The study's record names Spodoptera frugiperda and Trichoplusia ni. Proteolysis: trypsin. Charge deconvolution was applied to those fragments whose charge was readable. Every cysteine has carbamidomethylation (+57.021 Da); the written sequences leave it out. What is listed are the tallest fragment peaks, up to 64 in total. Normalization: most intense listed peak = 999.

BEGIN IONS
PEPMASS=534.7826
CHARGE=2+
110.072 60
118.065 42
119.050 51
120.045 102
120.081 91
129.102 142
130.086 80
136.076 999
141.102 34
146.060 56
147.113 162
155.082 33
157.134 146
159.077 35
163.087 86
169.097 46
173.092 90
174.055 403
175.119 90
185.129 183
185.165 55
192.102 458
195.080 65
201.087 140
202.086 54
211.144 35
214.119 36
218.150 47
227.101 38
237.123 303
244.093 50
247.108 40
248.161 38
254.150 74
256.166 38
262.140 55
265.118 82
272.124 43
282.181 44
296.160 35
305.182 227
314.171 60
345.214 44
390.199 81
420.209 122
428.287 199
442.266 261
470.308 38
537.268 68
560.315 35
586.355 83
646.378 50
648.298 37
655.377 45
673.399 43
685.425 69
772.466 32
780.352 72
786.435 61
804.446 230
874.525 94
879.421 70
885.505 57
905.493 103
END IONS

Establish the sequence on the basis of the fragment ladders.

From precursor m/z 534.7826 and charge 2+, the neutral mass comes to 1067.551 Da.

Starting from water plus a proton (19.018), the y series reads from the C-terminus:
y1 147.113: +128.095 = K
y2 248.161: +101.048 = T
y3 305.182: +57.021 = G
y4 420.209: +115.027 = D
y6 646.378: +226.169 = tentatively L/I + L/I
y8 804.446: +158.068 = a gap, perhaps A + S, or G + T
y9 905.493: +101.047 = T
From the final y ion to the full peptide (MH+): 163.06 = Y

Reading, N- to C-terminus: YT[158.068][226.169]DGTK (unresolved stretches are given as masses).

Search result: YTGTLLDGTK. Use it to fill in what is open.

Gap 158.068 -> GT (158.069)
Gap 226.169 -> LL (226.168)
Whole peptide: calculated 1067.550 Da, measured 1067.551.

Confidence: almost certain, 99%
Matched peaks: y1 147.113, y2 248.161, y3 305.182, y4 420.209, y6 646.378, y8 804.446, y9 905.493, b2 265.118, y1-H2O 129.102, y1-NH3 130.086, y8-H2O 786.435, b2-H2O 247.108, a2 237.123, Imm-Y 136.076